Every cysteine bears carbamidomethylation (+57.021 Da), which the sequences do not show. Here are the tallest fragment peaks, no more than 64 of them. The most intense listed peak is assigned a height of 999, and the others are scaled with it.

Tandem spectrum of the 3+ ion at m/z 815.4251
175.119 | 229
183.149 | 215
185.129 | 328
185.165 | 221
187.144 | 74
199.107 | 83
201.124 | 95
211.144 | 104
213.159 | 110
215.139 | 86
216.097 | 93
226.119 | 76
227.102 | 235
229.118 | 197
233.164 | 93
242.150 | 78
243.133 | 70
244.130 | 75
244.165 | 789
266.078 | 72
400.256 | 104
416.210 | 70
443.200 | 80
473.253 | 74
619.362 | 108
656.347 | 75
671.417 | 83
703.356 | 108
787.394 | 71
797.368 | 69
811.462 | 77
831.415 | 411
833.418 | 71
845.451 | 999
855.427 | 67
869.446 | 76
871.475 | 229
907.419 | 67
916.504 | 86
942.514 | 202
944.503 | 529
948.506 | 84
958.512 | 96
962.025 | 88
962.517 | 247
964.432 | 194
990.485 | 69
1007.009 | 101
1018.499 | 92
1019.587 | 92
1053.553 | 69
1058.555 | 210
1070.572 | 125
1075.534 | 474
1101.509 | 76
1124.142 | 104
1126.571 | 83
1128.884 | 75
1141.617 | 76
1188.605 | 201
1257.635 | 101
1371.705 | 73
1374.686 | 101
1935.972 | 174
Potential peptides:
* GRNDFIQLMLDAQAQTIEGVPK	high, 99%
PTMs: none
Theoretical neutral mass: 2443.2529 Da
Matched intensity: 37%
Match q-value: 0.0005
What each peak is: y2 = 244.165; y4 = 400.256; b7++ = 416.210; b4 = 443.200; b6 = 703.356; b14++ = 787.394; b7 = 831.415; y8 = 871.475; a8 = 916.504; y9 = 942.514; b8 = 944.503; y10-NH3 = 1053.553; y10 = 1070.572; b9 = 1075.534; y11 = 1141.617; b10 = 1188.605; b12 = 1374.686

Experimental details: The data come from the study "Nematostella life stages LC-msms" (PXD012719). The sample analysed here came from Nematostella vectensis. Protein cleavage by trypsin. Spectrometer: Q Exactive. Peaks come from MaxQuant's processed lists, in which most multiply charged fragments are given as 1+.